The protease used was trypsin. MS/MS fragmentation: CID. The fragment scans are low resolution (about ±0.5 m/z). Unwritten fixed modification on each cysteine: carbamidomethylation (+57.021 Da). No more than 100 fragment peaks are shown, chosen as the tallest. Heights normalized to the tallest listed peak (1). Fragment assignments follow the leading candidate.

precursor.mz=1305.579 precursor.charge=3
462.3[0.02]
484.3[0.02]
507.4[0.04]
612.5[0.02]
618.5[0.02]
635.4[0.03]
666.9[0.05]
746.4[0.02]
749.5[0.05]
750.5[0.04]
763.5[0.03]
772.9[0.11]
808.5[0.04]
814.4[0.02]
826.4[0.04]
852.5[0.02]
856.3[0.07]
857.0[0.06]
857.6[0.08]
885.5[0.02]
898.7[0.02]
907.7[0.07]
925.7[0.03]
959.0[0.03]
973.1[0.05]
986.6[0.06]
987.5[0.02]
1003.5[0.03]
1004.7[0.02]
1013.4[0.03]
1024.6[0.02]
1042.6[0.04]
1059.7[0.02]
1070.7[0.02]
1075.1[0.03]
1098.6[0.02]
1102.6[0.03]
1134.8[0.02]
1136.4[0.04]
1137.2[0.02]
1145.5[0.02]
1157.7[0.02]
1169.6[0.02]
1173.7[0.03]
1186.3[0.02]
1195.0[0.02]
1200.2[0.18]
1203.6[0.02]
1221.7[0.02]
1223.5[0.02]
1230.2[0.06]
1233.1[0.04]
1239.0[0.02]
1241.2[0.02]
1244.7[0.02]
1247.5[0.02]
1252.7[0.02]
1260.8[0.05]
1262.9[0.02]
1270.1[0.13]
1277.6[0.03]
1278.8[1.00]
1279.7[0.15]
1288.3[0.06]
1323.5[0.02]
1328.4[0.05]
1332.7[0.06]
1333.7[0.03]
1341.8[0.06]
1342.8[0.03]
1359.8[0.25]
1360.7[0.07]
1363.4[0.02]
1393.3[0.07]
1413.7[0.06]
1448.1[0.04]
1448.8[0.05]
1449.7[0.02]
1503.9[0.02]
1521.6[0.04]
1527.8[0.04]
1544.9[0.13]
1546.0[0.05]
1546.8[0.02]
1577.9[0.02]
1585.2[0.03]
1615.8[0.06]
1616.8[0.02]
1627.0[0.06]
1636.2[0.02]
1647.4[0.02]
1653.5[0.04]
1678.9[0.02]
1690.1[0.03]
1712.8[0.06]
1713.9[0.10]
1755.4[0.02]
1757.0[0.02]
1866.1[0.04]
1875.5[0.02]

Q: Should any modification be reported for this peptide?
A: Yes, it is modified: a heavy SILAC label on K6 and a heavy SILAC label on R34.

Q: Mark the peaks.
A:
507.4  y4
635.4  y5 +Q
1332.7  y11
666.9  y11^2
1544.9  y13 +PD
772.9  y13^2
1615.8  y14 +A
808.5  y14^2
1712.8  y15 +P
857.0  y15^2
973.1  y17^2 +MT
1230.2  y22^2
1278.8  y23^2 +P
1328.4  y24^2 +V
1585.2  y28^2
1653.5  y29^2 +K[+8.0142]
1200.2  y31^3 +YE
1003.5  b8
1260.8  b10 +QE
1359.8  b11 +V
1627.0  b14 +PGL
1866.1  b33^2
1527.8  y13-17
1341.8  b11-18
1004.7  b8 iso1
1333.7  y11 iso1
1342.8  b11-18 iso1
1360.7  b11 iso1
1546.0  y13 iso1
1616.8  y14 iso1

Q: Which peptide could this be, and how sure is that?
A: {"TTDYEK[+8.0142]QEQEVPGLQSEMTPAPDCGETSYQGHQR[+10.0083]": "secure, 99%"}

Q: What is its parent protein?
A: Oxidoreductase, short chain dehydrogenase/reductase family protein (NWMN_2229, A0A0H3KEP6), residues 12 to 45.

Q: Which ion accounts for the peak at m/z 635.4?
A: The peak at m/z 635.4 comes from y5, that is, the last 5 residues (QGHQR), charge 1+.